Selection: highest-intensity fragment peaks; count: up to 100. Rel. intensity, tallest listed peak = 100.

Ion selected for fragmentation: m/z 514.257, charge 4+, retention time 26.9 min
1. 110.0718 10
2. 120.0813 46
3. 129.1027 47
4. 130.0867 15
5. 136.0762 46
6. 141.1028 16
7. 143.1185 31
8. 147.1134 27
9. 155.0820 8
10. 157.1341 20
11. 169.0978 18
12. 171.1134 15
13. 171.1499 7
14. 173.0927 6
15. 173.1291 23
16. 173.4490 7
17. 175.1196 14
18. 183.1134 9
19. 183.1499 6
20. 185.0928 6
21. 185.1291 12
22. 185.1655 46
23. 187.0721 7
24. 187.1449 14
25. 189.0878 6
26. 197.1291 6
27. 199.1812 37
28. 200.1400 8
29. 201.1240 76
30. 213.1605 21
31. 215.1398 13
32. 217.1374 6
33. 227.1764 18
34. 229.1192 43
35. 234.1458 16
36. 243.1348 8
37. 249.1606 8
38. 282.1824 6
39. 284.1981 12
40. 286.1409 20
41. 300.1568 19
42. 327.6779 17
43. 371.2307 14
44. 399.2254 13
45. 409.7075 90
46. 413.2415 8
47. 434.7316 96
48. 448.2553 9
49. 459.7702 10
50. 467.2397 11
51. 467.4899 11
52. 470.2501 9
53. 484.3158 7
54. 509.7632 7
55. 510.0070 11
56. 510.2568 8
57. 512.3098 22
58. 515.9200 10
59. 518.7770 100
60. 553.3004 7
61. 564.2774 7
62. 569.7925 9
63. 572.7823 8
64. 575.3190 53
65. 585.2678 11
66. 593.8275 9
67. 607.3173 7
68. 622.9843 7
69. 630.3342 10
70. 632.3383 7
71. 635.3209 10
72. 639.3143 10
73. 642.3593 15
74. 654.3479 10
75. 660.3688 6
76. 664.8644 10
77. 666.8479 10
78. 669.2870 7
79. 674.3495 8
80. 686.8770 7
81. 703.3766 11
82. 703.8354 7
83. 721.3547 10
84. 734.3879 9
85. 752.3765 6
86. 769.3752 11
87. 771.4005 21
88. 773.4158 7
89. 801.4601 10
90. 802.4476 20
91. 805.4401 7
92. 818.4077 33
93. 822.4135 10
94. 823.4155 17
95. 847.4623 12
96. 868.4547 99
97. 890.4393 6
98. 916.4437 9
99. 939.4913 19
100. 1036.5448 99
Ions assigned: y1 147.1134, y4 553.3004, y5 654.3479, y5++ 327.6779, y6 769.3752, y7 916.4437, y9++ 572.7823, y15++++ 467.2397, b2 189.0878, b6 669.2870, b10++ 569.7925, y1-H2O 129.1027, y1-NH3 130.0867, precursor-NH3++++ 510.0070, imm(H) 110.0718, imm(F) 120.0813, imm(Y) 136.0762, y15++++ iso1 467.4899, precursor-NH3++++ iso1 510.2568
Peptide: TSHEVDKIEVFDTDKYK (prob. 0.90)
Molecular formula: C91H140N22O32 | Explained intensity: 17% | Backbone bonds with an ion: 8 of 16 | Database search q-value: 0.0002

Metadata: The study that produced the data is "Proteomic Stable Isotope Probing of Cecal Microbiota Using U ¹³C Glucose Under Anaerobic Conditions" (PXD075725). Recorded for this sample: organism: mouse cecal microbiota; treatment: 100% U-13C glucose labelling; medium: deoxygenated M9 medium with 0.3 g/L sodium thioglycolate; setting: anaerobic incubation. The proteins had been digested by trypsin. Acquired on Orbitrap Fusion Lumos with HCD.